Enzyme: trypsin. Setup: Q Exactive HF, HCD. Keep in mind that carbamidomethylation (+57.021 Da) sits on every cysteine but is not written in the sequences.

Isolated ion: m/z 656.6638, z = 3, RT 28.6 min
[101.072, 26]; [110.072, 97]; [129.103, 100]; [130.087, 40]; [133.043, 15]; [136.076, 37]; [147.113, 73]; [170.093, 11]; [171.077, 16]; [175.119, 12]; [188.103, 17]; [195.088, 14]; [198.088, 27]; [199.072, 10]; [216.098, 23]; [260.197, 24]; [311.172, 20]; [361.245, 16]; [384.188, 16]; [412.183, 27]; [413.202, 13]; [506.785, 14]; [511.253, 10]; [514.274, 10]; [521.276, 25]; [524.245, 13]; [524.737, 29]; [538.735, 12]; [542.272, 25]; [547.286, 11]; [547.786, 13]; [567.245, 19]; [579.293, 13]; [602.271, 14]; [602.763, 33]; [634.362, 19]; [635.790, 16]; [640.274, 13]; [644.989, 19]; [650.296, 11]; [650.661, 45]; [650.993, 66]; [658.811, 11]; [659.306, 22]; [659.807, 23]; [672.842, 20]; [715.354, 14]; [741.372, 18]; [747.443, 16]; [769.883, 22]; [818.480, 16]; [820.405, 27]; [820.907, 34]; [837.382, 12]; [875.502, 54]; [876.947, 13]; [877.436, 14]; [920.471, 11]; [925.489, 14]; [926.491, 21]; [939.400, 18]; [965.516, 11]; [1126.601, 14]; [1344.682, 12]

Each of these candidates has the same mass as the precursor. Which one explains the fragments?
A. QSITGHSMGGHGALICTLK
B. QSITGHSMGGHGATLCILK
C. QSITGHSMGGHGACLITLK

It is A, QSITGHSMGGHGALICTLK. The counts of b and y ions that match are 18 for A, 15 for B and 16 for C.

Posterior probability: 0.99
Ion assignments:
mz,ion
101.072,a1
110.072,immonium H
129.103,y1-18
130.087,y1-17
133.043,immonium C(cam)
147.113,y1
188.103,a2
195.088,GH internal
198.088,b2-18
199.072,b2-17
216.098,b2
260.197,y2
311.172,b3-18
361.245,y3
413.202,b4-17
506.785,y9^2
521.276,y4
538.735,b11-17^2
567.245,b12-17^2
602.271,b13-18^2
602.763,b13-17^2
634.362,y5
650.661,precursor-18^3
650.993,precursor-17^3
658.811,b14-18^2
659.306,b14-17^2
659.807,b14-17^2 13C
672.842,y13^2
715.354,b15-18^2
741.372,y14^2
747.443,y6
769.883,y15^2
818.480,y7
820.405,y16^2
820.907,y16^2 13C
875.502,y8
876.947,y17^2
920.471,y18^2
939.400,b10-17
1126.601,y11
1344.682,y13